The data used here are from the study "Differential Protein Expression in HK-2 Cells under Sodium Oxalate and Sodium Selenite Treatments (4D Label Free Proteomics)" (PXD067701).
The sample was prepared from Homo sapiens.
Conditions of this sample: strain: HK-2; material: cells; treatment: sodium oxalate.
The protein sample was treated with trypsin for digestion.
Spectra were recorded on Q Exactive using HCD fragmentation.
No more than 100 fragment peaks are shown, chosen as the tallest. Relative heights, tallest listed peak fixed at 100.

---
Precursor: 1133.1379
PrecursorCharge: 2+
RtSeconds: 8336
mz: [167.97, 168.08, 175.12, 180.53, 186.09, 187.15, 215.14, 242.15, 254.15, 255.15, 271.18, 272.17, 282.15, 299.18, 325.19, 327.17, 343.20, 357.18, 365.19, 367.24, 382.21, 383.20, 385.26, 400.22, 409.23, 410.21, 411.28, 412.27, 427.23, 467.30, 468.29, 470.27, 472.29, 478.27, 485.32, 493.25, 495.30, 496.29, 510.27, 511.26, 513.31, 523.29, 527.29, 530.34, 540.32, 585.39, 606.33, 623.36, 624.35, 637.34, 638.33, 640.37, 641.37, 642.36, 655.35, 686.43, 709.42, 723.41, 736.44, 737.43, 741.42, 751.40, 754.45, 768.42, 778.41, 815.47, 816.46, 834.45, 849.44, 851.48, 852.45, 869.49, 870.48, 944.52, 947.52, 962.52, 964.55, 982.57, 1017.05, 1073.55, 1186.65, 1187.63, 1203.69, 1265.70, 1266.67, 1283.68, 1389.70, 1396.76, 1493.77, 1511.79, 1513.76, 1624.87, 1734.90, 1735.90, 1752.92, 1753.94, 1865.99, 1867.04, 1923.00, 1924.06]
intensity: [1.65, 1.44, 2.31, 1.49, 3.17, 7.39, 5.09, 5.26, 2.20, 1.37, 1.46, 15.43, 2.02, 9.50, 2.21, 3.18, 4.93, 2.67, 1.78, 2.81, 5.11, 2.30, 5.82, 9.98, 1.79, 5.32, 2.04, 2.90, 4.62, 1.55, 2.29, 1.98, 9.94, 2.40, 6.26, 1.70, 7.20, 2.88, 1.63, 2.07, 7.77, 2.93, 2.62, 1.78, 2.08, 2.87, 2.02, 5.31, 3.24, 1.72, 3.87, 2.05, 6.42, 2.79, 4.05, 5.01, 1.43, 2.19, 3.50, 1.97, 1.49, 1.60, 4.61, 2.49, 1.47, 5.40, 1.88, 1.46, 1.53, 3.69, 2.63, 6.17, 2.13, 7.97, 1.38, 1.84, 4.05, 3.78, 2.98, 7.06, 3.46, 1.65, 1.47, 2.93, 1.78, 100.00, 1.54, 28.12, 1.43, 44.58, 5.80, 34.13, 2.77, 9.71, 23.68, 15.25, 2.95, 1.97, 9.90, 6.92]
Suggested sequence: TLQGLQLDLPLEEETLSLPR
Estimated probability: 99%
PTMs: none | Formula: C100H169N25O34 | Monoisotopic mass: 2264.2264 Da | Mass error: +15.4 ppm | Intensity explained: 76% | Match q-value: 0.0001 | From protein: Laminin subunit beta-3 (LAMB3, Q13751) | Location: 661-680 | Taxon: Homo sapiens | Residues whose order the peaks leave open: T1-L2
Matched peaks: y_1 = 175.12, y_2 = 272.17, y_3 = 385.26, y_4 = 472.29, y_5 = 585.39, y_6 = 686.43, y_7 = 815.47, y_8 = 944.52, y_9 = 1073.55, y_10 = 1186.65, y_11 = 1283.68, y_11(2+) = 642.36, y_12 = 1396.76, y_13 = 1511.79, y_14 = 1624.87, y_15 = 1752.92, b_2 = 215.14, b_3 = 343.20, b_4 = 400.22, b_5 = 513.31, b_6 = 641.37, b_7 = 754.45, b_8 = 869.49, b_9 = 982.57, y_2-NH3 = 255.15, y_11-H2O = 1265.70, y_11-NH3 = 1266.67, y_13-H2O = 1493.77, y_15-NH3 = 1735.90, y_18-H2O(2+) = 1017.05, b_3-H2O = 325.19, b_4-H2O = 382.21, b_4-NH3 = 383.20, b_5-H2O = 495.30, b_6-H2O = 623.36, b_6-NH3 = 624.35, b_7-H2O = 736.44, b_7-NH3 = 737.43, b_8-H2O = 851.48, b_8-NH3 = 852.45, b_9-H2O = 964.55, a_2 = 187.15, a_5 = 485.32, internal QG = 186.09, internal LQ = 242.15, internal LQG = 299.18, internal QLD = 357.18, internal QGLQ = 427.23